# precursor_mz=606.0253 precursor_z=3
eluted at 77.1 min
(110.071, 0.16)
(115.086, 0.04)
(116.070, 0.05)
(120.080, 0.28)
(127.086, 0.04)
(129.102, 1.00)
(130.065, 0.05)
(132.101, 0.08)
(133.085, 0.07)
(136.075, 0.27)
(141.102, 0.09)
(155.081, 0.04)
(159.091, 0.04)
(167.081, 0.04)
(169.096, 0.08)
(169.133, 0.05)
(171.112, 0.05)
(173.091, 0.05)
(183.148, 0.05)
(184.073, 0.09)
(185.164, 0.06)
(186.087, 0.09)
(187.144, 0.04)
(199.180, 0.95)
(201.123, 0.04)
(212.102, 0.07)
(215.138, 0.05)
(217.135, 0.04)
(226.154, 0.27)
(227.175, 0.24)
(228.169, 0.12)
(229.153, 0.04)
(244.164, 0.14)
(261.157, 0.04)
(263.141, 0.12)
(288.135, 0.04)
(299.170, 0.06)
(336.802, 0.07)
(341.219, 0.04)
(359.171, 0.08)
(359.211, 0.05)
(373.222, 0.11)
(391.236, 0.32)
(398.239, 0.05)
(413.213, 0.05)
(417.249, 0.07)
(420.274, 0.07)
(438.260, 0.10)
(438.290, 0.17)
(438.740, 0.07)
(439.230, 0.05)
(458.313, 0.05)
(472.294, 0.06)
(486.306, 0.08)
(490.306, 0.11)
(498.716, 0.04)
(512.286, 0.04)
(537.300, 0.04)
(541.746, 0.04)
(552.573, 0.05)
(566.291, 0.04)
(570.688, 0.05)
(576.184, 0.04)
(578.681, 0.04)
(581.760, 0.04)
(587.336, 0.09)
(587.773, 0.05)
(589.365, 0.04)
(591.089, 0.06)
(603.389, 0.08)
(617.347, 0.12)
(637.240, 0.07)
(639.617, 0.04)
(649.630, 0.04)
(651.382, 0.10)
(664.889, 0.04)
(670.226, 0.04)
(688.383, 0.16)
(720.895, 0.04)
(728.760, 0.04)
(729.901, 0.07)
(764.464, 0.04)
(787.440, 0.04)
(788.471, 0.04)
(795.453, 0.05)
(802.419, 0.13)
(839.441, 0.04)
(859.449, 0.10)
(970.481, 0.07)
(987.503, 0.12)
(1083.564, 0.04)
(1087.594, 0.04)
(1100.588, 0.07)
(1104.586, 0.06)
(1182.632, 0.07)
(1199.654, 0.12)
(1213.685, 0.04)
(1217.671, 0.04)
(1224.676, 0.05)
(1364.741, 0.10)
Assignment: LIPKFLMANGQLVKML [99%]
Monoisotopic mass: 1815.0515 Da | Intensity explained: 35%
Fragment annotation: y1 132.10, y2 263.14, y3 391.24, y4 490.31, y5 603.39, y7 788.47, y10 1104.59, y11 1217.67, y12 1364.74, y14(2+) 795.45, b2 227.18, b11 1213.69, y4-18 472.29, a2 199.18, GQL internal 299.17, QLV internal 341.22, VKM internal 359.21, PKF internal 373.22, GQLV internal 398.24, NGQL internal 413.21, IPKF internal 486.31, PKFLM internal 617.35, PKFLMA internal 688.38, immonium F 120.08

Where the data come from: The sample was prepared from Homo sapiens. Sample details: material: tumor tissue; clinical group: clear cell renal cell carcinoma; extract: HLA class II peptides (Tü39 and L243 immunoprecipitation). Take into account that no protease digestion was applied to these peptides. Instrument: LTQ Orbitrap, HCD.